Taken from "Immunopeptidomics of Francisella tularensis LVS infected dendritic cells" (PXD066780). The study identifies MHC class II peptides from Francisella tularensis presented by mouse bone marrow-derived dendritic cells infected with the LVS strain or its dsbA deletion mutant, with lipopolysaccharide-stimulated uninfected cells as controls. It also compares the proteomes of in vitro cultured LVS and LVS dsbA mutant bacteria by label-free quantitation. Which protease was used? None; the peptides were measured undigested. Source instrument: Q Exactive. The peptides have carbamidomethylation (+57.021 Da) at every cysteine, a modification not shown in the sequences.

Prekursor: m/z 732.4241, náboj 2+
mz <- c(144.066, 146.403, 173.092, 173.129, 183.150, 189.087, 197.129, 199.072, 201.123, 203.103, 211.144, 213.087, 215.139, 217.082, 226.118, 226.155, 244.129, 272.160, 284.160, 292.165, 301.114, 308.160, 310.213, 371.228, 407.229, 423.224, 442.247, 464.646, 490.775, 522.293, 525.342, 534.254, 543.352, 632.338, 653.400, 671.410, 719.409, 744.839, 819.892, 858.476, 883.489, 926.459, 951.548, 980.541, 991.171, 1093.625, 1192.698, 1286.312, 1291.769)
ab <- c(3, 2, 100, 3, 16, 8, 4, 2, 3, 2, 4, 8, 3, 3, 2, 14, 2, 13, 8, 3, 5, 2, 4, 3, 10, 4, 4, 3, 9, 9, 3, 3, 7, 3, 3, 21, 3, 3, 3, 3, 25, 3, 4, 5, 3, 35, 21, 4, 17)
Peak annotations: 173.092 [y2] | 272.160 [y3] | 371.228 [y4] | 543.352 [b5] | 671.410 [b6] | 883.489 [b8] | 442.247 [b8²⁺] | 980.541 [b9] | 490.775 [b9²⁺] | 1093.625 [b10] | 1192.698 [b11] | 1291.769 [b12] | 525.342 [b5-H2O] | 653.400 [b6-H2O] | 173.129 [SL-CO internal] | 183.150 [PI-CO internal] | 197.129 [VP internal] | 201.123 [SL internal] | 211.144 [PI internal] | 213.087 [PD internal] | 215.139 [LT internal] | 226.118 [QP internal] | 310.213 [PIV internal] | 423.224 [PDPI internal] | 522.293 [PDPIV internal]
Match: KSLTIQPDPIVVPG - probable, 90%
Modifications: none
Calculated mass: 1462.8395 Da
Precursor error: -4.0 ppm
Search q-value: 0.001
Protein's organism: Mus musculus
Precursor neutral mass: 1462.834 Da